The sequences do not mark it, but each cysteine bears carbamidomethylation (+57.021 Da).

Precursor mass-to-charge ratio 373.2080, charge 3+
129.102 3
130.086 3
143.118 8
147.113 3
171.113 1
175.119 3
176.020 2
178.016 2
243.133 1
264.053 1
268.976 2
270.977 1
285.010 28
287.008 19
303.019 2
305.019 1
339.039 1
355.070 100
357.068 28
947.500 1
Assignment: GLDTDKEVIK - low, 60%
Peak identities:
129.102 3 y1-H2O
130.086 3 y1-NH3
143.118 8 a2
147.113 3 y1
171.113 1 b2
175.119 3 ?
176.020 2 ?
178.016 2 ?
243.133 1 ?
264.053 1 ?
268.976 2 ?
270.977 1 ?
285.010 28 ?
287.008 19 ?
303.019 2 ?
305.019 1 ?
339.039 1 ?
355.070 100 ?
357.068 28 ?
947.500 1 y8

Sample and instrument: Proteolysis was carried out with trypsin. Acquired on Orbitrap Fusion. Note that fragments of known charge are reported as if singly charged.